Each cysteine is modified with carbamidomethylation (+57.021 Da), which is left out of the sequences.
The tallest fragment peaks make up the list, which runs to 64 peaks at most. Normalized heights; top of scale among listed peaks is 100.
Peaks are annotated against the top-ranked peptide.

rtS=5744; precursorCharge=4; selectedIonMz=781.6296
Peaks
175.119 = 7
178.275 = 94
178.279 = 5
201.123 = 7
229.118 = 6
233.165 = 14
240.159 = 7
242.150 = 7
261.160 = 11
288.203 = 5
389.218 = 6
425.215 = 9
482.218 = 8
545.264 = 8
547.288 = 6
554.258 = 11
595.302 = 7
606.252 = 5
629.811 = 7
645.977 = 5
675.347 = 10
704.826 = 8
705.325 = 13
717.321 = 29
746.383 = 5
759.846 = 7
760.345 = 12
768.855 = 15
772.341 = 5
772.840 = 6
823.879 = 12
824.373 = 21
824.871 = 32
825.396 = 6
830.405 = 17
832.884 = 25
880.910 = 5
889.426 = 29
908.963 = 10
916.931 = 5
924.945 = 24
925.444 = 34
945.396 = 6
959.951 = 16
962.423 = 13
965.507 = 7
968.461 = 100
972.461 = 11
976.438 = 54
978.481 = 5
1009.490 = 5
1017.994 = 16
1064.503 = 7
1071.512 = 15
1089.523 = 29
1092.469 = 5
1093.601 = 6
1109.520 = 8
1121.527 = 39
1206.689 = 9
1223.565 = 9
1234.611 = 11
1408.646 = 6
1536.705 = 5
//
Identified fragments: 175.119 y1 +R; 482.218 y3 +FC; 595.302 y4 +L; 825.396 y6 +TE; 972.461 y7 +F; 1109.520 y8 +H; 1223.565 y9 +N; 1408.646 y11 +NA; 704.826 y11^2+; 1536.705 y12 +Q; 768.855 y12^2+; 832.884 y13^2+ +Q; 889.426 y14^2+ +I; 924.945 y15^2+ +A; 968.461 y16^2+ +S; 645.977 y16^3+; 1017.994 y17^2+ +V; 261.160 b2 +FL; 389.218 b3 +Q; 547.288 b5 +GT; 675.347 b6 +Q; 746.383 b7 +A; 976.438 b9 +DD; 1089.523 b10 +L; 759.846 y12-18^2+; 760.345 y12-17^2+; 823.879 y13-18^2+; 824.373 y13-17^2+; 880.910 y14-17^2+; 959.951 y16-17^2+; 1009.490 y17-17^2+; 1071.512 b10-18; 233.165 a2; 201.123 DL-28 internal; 229.118 DL internal; 242.150 LQ internal; 705.325 y11^2+ isotope; 824.871 y13-17^2+ isotope; 925.444 y15^2+ isotope
Peptide: FLQGTQADDLVSAIQQNANHFTELFCR (prob. 0.99)
Molecular formula: C136H207N39O44S
Precursor error: +0.4 ppm
Matched intensity: 65%
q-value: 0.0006
Taxon: Saccharomyces cerevisiae
Stretches of unproven order: F1-L2, G4-T5, N17-A18, T22-E23, F25-C26

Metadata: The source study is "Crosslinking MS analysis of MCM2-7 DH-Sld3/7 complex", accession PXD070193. The sample was taken from Saccharomyces cerevisiae. Recorded for this sample: run type: fraction series; material: purified MCM2-7 double hexamer-Sld3/Sld7 protein complex; treatment: BS3 crosslinking; dose: 5 mM BS3; extract: tryptic peptides, size exclusion enriched crosslinked peptides; fraction: SEC fraction 8. Enzyme: trypsin. The measurements were made on Orbitrap Fusion Lumos.